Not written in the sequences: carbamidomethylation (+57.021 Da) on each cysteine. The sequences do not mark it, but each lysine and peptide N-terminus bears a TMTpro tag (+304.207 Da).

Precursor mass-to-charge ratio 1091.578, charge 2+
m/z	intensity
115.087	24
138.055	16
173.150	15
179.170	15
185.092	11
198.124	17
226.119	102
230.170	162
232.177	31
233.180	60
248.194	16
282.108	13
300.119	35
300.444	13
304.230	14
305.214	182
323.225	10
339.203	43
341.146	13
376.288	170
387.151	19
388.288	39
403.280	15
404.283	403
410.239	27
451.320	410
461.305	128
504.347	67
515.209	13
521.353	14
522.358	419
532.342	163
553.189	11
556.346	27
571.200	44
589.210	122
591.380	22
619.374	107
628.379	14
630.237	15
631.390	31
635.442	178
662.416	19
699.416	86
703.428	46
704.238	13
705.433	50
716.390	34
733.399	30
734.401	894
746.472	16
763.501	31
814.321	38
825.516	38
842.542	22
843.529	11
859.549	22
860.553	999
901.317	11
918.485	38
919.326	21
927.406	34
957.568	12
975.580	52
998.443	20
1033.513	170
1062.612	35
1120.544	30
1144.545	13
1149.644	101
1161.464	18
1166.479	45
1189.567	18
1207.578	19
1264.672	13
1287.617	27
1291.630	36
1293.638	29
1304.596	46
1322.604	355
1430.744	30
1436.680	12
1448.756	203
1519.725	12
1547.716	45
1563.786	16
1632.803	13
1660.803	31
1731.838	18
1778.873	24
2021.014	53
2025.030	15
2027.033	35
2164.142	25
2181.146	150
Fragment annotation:
860.553 y5
734.401 b5
522.358 y2
451.320 y1
404.283 b1
1322.604 b11
1448.756 y11
305.214 intact tag
635.442 y3
376.288 a1
1033.513 b8
532.342 b3
461.305 b2
589.210 internal PSDSSD
619.374 b4
226.119 internal PQ
1149.644 y8
504.347 a3
975.580 y6
1304.596 b11-H2O
1547.716 b13
339.203 internal PQI
918.485 b7
300.119 internal SDP
1062.612 y7
716.390 b5-H2O
763.501 y4
1660.803 b14
1430.744 y11-H2O
1120.544 b9
410.239 internal PQIA
1778.873 y15
591.380 a4
387.151 internal SDPS
1207.578 b10
1731.838 b15
1189.567 b10-H2O
198.124 internal PQ-CO
746.472 y4-NH3
1563.786 y12
1264.672 y9
1632.803 y13-H2O
282.108 internal SDP-H2O
341.146 internal DPQ
957.568 y6-H2O
1519.725 a13
185.092 internal PS
843.529 y5-NH3
Peptide candidates:
#1 VGASDPSDSSDPQIAK, probability 99%
Elemental formula: C80[13C]14H154N20[15N]4O34; Calculated mass: 2181.1410 Da; Cleavages seen: 14 of 15; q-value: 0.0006; Protein: Titin (TTN, Q8WZ42); Protein positions: 27090-27105; Species: Homo sapiens; Measured neutral mass: 2181.141 Da

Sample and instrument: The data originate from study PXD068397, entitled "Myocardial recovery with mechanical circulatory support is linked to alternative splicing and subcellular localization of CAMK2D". Species: Homo sapiens. Digestion: trypsin. Source instrument: Q Exactive HF-X. Fragments with a clear isotope pattern were recalculated as singly charged ions.